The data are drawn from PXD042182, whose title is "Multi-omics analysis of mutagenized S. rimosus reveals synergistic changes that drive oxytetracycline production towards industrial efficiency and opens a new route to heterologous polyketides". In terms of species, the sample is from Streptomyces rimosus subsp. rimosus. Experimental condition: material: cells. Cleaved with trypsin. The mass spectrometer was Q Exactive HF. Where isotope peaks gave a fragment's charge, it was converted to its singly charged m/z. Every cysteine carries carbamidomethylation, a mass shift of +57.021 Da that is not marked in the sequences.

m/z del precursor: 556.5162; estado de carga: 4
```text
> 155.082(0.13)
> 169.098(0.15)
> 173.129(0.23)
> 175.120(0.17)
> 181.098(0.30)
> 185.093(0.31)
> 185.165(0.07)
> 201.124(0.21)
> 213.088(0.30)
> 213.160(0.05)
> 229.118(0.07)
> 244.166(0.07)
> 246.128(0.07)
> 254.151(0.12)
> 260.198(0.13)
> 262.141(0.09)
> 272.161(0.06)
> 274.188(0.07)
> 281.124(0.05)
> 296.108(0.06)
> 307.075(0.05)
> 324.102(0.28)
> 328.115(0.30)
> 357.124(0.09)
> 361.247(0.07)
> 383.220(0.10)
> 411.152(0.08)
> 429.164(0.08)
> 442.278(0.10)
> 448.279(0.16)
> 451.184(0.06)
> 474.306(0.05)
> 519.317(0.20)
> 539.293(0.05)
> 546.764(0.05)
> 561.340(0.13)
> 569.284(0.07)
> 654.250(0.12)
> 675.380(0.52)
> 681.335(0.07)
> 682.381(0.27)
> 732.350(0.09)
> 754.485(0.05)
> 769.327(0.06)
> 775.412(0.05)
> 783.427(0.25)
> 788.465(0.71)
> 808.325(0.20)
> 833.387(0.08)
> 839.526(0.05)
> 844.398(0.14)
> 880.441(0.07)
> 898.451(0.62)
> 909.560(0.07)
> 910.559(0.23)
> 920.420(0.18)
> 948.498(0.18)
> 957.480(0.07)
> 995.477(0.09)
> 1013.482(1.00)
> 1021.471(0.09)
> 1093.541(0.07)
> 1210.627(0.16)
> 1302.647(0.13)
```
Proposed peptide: AAHDGSDPGLPALTSTYADHAR - 90%
Modified residues: none
Precursor mass error: +0.2 ppm
Bonds covered: 10 of 21
From protein: Linear gramicidin synthase subunit B (lgrB1, A0ABY3YSQ8)
Residues: 1129-1150
Measured neutral mass: 2222.036 Da
Order not shown by the fragments: A1-D7, P8-G9, P11-L13, A18-D19, H20-A21
Annotation:
175.120  y1
383.220  y3
569.284  y5
654.250  b7
732.350  y6
808.325  b9
833.387  y7
920.420  y8
1021.471  y9
1302.647  y12